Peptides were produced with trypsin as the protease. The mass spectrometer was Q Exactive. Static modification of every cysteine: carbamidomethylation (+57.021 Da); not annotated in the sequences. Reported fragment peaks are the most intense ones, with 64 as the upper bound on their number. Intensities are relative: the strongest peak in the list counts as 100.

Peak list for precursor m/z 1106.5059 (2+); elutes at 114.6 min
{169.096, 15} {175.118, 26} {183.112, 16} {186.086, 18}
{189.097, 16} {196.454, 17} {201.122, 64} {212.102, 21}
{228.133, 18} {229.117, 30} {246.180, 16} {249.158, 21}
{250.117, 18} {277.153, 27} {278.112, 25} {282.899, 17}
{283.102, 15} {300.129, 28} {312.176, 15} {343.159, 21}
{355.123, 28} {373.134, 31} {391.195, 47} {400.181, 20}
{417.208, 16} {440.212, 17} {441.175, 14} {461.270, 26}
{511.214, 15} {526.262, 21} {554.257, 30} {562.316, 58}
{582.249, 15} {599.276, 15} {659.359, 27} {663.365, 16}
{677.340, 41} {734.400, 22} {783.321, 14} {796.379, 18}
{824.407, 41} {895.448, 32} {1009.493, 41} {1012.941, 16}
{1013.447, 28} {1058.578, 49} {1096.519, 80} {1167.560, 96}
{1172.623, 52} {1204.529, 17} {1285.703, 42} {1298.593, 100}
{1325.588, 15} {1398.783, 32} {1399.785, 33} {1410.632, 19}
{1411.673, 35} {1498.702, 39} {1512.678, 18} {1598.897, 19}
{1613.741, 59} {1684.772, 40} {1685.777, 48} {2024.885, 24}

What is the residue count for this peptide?
Length: 21 residues.

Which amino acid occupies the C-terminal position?
It is lysine (K).

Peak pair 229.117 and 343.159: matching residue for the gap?
A residue mass of 114.043, that of asparagine (N), matches the observed gap of 114.042.

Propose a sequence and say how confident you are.
#1 DLNGQADSLMASNAFDTSQVK	90%

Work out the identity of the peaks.
- internal GQ, 186.086
- a2, 201.122
- internal LN, 228.133
- b2, 229.117
- y2, 246.180
- internal NGQ, 300.129
- b3, 343.159
- b4, 400.181
- y4, 461.270
- b5-NH3, 511.214
- y5, 562.316
- b6-NH3, 582.249
- b6, 599.276
- y6, 677.340
- b8-H2O, 783.321
- y7, 824.407
- y8, 895.448
- y9, 1009.493
- y10, 1096.519
- y11, 1167.560
- y12, 1298.593
- y13, 1411.673
- y14, 1498.702
- y15, 1613.741
- y16, 1684.772
- y16 iso1, 1685.777
Looks chimeric with: EENIQTVLINPNIATVQTSK, charge 2, m/z 1106.60; its peaks: b3 373.134, y6 663.365, y7 734.400, y10 1058.578, y11 1172.623, y12 1285.703, y13 1398.783, y15 1598.897